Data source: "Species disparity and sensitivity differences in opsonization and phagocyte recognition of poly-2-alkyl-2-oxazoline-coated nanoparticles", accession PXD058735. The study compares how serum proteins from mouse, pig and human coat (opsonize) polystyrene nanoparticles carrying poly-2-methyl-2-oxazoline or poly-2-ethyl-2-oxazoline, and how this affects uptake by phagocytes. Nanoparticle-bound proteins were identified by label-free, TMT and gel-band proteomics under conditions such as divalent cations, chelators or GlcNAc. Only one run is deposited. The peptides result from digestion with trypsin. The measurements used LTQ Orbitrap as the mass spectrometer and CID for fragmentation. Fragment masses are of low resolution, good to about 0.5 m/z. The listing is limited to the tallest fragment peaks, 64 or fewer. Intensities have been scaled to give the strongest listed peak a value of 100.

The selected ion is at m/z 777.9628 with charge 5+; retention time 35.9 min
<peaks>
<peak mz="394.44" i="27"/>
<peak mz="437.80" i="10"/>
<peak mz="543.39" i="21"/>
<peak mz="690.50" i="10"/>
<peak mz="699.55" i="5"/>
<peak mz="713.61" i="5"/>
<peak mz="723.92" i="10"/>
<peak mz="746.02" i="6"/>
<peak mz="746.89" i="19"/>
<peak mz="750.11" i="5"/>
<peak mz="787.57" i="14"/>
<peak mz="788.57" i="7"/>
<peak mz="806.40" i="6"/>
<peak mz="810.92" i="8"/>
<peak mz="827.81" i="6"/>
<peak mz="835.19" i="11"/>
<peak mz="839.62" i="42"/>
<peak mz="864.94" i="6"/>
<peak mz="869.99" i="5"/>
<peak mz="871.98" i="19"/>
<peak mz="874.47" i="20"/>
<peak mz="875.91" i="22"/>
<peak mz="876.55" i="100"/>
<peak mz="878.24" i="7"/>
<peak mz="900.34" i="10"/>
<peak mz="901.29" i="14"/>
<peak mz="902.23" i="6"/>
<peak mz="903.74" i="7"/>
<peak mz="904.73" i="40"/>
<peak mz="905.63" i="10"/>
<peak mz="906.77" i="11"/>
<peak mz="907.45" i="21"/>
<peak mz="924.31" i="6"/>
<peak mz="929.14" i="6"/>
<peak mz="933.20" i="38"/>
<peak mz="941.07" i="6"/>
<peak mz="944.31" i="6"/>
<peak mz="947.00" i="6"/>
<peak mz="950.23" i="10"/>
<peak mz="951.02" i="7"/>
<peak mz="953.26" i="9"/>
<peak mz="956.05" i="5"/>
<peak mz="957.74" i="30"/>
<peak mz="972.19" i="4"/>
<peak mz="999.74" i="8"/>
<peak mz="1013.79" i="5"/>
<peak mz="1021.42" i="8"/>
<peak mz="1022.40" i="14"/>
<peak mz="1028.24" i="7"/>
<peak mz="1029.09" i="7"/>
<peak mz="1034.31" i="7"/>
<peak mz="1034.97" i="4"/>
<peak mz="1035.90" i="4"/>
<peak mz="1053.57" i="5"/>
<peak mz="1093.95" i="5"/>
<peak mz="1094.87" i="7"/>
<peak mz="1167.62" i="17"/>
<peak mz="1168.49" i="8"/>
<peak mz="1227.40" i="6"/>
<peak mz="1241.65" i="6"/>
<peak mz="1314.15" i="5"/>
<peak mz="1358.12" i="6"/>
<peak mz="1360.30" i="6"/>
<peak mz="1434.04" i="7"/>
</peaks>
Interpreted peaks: 543.39: y5; 690.50: y6 +F; 787.57: y7 +P; 394.44: y7++; 874.47: y8 +S; 437.80: y8++; 699.55: y12++; 1167.62: y28+++; 1021.42: y9 or y17++; 788.57: y7 isotope
Rank 1: ASNIM[Oxidation]DELFQDRFFNREPFDTQFFSPFGSSHR
Conf.: 0.90
Modified residues: oxidation on M5
Elemental formula: C175H245N47O53S
Calculated mass: 3884.7642 Da
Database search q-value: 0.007
Observed mass: 3884.778 Da
Residues the ladder does not order: A1-I4, M5-D20, T21-F24, G28-R32